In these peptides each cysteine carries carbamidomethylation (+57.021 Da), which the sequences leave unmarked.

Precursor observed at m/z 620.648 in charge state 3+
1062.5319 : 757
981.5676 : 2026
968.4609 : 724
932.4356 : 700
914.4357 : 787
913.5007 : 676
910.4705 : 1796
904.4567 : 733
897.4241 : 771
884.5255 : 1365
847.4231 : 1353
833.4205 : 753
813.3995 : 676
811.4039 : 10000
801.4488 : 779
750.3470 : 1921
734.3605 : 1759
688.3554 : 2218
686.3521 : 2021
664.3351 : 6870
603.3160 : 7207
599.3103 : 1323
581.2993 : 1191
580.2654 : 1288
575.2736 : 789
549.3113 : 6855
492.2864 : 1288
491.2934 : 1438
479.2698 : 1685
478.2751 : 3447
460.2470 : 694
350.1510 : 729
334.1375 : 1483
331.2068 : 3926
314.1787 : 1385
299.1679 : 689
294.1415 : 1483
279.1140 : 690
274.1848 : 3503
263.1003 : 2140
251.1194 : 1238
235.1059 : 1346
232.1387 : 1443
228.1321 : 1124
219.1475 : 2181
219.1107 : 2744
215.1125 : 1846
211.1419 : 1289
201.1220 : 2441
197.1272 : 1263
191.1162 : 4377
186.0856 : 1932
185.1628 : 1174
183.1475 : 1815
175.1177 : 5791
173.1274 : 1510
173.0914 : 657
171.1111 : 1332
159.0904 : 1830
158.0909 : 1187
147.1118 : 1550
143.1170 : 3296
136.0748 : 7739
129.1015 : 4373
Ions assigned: no ion series assigned
Call: unknown

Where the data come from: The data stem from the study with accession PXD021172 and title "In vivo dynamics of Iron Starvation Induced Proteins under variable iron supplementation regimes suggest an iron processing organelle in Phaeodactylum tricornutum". The sample was obtained from Phaeodactylum tricornutum. Cells grown in Mf medium, then 3 days iron-deficient ± 1 µM Ga(III)-DFCH; sonication with digitonin, acetone precipitation, trypsin digestion, ZipTip desalting; nanoLC C18 50 cm, 2 h gradient, Q Exactive Plus, HCD Top20 DDA. Sample details: material: cells. Peptides were generated by digestion with trypsin. Acquired on Q Exactive Plus.